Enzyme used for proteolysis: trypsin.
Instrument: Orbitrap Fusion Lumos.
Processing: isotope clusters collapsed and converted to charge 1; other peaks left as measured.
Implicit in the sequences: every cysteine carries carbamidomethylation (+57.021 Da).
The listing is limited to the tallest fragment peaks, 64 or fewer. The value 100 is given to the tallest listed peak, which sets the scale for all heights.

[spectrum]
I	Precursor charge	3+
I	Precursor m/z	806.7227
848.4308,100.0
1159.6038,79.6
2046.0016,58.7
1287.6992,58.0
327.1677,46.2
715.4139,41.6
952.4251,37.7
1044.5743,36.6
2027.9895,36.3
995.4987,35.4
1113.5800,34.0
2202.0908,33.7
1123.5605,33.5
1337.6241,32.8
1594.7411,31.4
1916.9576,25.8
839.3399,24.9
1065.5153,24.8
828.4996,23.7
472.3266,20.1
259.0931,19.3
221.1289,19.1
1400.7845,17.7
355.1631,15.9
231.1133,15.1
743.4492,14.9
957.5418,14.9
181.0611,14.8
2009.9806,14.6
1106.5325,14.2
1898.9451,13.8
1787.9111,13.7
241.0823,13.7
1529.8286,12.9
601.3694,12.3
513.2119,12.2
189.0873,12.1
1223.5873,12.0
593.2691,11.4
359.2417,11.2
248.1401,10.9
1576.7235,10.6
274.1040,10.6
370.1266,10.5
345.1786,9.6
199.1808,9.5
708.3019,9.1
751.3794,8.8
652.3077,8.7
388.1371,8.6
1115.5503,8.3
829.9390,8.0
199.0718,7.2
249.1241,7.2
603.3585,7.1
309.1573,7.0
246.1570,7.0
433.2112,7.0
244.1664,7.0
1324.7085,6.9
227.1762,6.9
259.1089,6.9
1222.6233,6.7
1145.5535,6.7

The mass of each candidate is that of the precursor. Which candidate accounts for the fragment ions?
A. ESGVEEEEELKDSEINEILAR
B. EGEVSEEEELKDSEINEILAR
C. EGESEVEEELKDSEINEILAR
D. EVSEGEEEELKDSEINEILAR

A = ESGVEEEEELKDSEINEILAR. Number of matched b and y ions: 18 for A, 15 for B, 14 for C and 15 for D.

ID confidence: firm, 99%
Fragment ions: 1159.60 (y10), 2046.00 (y17), 1287.70 (y11), 715.41 (y6), 1044.57 (y9), 2027.99 (y17-H2O), 2202.09 (y19), 1916.96 (y16), 828.50 (y7), 472.33 (y4), 259.09 (internal-EE), 1400.78 (y12), 355.16 (b4-H2O), 957.54 (y8), 1898.95 (y16-H2O), 1787.91 (y15), 241.08 (internal-EE-H2O), 1529.83 (y13), 601.37 (y5), 189.09 (a2), 359.24 (y3), 274.10 (b3), 370.13 (internal-EEE-H2O), 199.18 (internal-IL-CO), 388.14 (internal-EEE), 829.94 (y14^2), 199.07 (b2-H2O), 246.16 (y2), 227.18 (internal-IL)